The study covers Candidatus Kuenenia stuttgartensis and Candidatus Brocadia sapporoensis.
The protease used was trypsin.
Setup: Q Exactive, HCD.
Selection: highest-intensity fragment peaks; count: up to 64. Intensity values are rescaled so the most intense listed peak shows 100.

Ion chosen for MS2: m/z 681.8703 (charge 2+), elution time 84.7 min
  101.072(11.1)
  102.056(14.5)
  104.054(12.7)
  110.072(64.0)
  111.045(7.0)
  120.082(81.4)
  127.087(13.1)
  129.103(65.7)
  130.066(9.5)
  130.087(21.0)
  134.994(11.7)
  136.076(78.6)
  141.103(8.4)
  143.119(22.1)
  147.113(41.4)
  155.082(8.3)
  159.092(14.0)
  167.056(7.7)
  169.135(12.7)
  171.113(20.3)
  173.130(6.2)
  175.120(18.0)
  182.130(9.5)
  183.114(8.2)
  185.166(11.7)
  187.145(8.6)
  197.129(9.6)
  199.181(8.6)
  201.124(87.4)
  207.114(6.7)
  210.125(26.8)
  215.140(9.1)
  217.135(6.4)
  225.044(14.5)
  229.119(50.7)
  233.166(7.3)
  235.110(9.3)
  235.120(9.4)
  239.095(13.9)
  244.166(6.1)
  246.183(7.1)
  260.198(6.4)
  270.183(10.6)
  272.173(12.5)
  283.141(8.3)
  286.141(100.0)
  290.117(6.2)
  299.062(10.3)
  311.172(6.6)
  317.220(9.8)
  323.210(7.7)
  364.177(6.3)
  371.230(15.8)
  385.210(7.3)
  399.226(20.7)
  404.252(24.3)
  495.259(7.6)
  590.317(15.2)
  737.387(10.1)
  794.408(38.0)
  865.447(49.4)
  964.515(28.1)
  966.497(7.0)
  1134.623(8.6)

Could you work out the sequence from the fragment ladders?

Neutral precursor mass: 1361.726 Da, from m/z 681.8703 at charge 2+.

y series (read from the C-terminus; start 19.018, water plus a proton):
y1 147.113: +128.095 = K
y2 260.198: +113.085 = L/I
y3 317.220: +57.022 = G
y4 404.252: +87.032 = S
y? 590.317: +186.065 = a gap that fits W, or A + D, or E + G (order open)
y? 737.387: +147.070 = F
y? 794.408: +57.021 = G
y? 865.447: +71.039 = A
y? 964.515: +99.068 = V
y? 1134.623: +170.108 = a gap that fits A + V, or G + L/I (order open)
Remaining mass between the last y ion and MH+: 228.11 = a gap that fits D + L/I, or E + V, or M + P (order open)

b ions read from the N-terminal end; the starting point is a proton (1.007):
b2 229.119: +228.112 = a gap that fits D + L/I, or E + V, or M + P (order open)
b3 286.141: +57.022 = G
b4 399.226: +113.085 = L/I

Result: (228.112 Da)GLVAGF(186.065 Da)SGLK, incomplete where a mass is shown. Leu and Ile weigh the same, so both are written L.

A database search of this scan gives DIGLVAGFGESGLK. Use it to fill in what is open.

- DI: calculated 228.111, observed 228.112
- GE: calculated 186.064, observed 186.065
Peptide mass: 1361.719 Da (calculated).

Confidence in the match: firm, 99%
Peak assignments:
m/z 102.06: Imm-E
m/z 120.08: Imm-F
m/z 129.10: y1-H2O
m/z 130.09: y1-NH3
m/z 143.12: internal IG-CO
m/z 147.11: y1
m/z 171.11: internal IG
m/z 201.12: a2
m/z 229.12: b2
m/z 260.20: y2
m/z 270.18: internal GLV
m/z 286.14: b3
m/z 317.22: y3
m/z 371.23: a4
m/z 399.23: b4
m/z 404.25: y4
m/z 590.32: y6
m/z 737.39: y7
m/z 794.41: y8
m/z 865.45: y9
m/z 964.52: y10
m/z 1134.62: y12